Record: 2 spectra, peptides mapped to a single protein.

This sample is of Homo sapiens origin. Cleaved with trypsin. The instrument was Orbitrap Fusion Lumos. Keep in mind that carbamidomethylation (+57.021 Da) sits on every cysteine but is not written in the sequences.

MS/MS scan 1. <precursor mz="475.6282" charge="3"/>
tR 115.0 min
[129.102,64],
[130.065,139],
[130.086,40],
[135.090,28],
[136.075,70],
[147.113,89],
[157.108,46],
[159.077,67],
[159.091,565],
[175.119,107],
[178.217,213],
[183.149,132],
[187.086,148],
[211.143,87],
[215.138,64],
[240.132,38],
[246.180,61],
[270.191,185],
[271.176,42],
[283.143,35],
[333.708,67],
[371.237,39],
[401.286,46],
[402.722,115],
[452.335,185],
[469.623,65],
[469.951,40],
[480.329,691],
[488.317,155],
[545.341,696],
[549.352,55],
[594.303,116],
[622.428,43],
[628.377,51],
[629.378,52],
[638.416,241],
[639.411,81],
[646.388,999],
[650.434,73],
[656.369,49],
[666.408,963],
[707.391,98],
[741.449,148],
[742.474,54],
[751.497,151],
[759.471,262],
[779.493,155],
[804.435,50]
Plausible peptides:
1. RIPLWLTGSLLR (confident, 99%)
Assigned peaks: {"y1-H2O": 157.108, "int. TG": 159.077, "immonium W": 159.091, "y1": 175.119, "int. IP-CO": 183.149, "int. IP": 211.143, "int. LT": 215.138, "b2": 270.191, "y2-NH3": 271.176, "b5^2+": 333.708, "y7-H2O^2+": 371.237, "y3": 401.286, "a4": 452.335, "precursor-H2O^3+": 469.623, "precursor-NH3^3+": 469.951, "b4": 480.329, "y4": 488.317, "y5": 545.341, "y6-H2O": 628.377, "a5": 638.416, "y6": 646.388, "b5": 666.408, "a6": 751.497, "y7": 759.471, "b6": 779.493}

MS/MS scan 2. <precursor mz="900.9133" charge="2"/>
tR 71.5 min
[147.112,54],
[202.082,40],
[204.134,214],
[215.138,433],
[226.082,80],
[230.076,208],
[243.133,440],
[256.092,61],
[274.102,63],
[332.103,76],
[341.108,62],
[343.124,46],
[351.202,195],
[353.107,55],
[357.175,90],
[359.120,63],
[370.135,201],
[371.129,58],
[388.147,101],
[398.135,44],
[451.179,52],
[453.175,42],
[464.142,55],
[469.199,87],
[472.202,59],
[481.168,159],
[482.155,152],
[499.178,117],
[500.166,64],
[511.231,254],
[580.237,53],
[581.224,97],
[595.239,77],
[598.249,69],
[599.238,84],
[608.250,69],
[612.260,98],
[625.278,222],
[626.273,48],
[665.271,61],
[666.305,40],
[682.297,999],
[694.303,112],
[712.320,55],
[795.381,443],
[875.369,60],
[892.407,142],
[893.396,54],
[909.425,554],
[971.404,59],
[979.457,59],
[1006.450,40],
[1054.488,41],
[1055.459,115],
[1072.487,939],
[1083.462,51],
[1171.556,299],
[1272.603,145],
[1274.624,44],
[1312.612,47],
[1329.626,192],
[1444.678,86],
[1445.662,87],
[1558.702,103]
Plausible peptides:
1. IENDGTVYNIGNCFGK (confident, 99%)
Assigned peaks: {"y1": 147.112, "int. ND-CO": 202.082, "y2": 204.134, "a2": 215.138, "int. ND": 230.076, "b2": 243.133, "int. DGT-H2O": 256.092, "int. DGT": 274.102, "int. GNC": 332.103, "int. END-H2O": 341.108, "y3": 351.202, "b3": 357.175, "int. END": 359.120, "int. NDGT": 388.147, "b4": 472.202, "y4": 511.231, "y5-NH3": 608.250, "b6-H2O": 612.260, "y5": 625.278, "y6-NH3": 665.271, "y6": 682.297, "b7-NH3": 712.320, "y7": 795.381, "b8-NH3": 875.369, "b8": 892.407, "y8": 909.425, "b9": 1006.450, "y9-NH3": 1055.459, "y9": 1072.487, "y10": 1171.556, "y11": 1272.603, "y12-NH3": 1312.612, "y12": 1329.626, "y14": 1558.702}

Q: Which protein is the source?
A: Retinoid isomerohydrolase (RPE65, Q16518).

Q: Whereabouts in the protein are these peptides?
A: RIPLWLTGSLLR (33-44), IENDGTVYNIGNCFGK (183-198).

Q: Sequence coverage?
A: 28 of 533 residues; coverage 5%.